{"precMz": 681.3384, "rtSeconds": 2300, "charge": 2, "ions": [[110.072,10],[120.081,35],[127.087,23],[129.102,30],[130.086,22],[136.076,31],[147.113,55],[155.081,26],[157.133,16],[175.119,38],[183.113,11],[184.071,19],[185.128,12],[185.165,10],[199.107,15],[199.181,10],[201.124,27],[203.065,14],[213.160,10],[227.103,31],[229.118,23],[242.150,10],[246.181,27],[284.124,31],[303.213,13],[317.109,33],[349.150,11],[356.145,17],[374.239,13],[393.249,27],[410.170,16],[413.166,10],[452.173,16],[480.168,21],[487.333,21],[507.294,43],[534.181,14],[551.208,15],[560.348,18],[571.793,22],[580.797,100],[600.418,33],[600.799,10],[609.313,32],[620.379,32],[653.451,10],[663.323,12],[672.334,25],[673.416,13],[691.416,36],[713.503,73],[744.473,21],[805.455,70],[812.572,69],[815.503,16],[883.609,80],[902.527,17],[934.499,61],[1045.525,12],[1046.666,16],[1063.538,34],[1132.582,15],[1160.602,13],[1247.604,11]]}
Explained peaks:
147.113  y1 +K
246.181  y2 +V
393.249  y3 +F
507.294  y4 +N
620.379  y5 +L
691.416  y6 +A
805.455  y7 +N
934.499  y8 +E
1063.538  y9 +E
1160.602  y10 +P
580.797  y10^2+
609.313  y11^2+ +G
129.102  y1-H2O
130.086  y1-NH3
1045.525  y9-H2O
571.793  y10-H2O^2+
600.799  y11-NH3^2+
184.071  b3-H2O
410.170  b5-H2O
672.334  p-H2O^2+
127.087  GP-CO internal
155.081  GP internal
157.133  AL-CO internal
185.128  AL internal
199.107  PE-CO internal
227.103  PE internal
284.124  GPE internal
356.145  PEE internal
413.166  GPEE internal
120.081  Imm-F
Proposed sequence: GSGPEENALNFVK
Probability correct: 99%
PTMs: none | Theoretical neutral mass: 1360.6623 Da | Mass error: -0.0 ppm | Explained intensity: 54% | Backbone bonds with an ion: 11 of 12 | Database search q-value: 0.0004 | Organism: Psylliodes chrysocephalus | Stretches of unproven order: G1-S2

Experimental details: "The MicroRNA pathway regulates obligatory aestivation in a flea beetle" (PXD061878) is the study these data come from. Sample organism: Psylliodes chrysocephalus. Sample conditions: material: whole body, adult females (pool of 4). The protein sample was treated with trypsin for digestion. Spectra were recorded on Q Exactive using HCD fragmentation.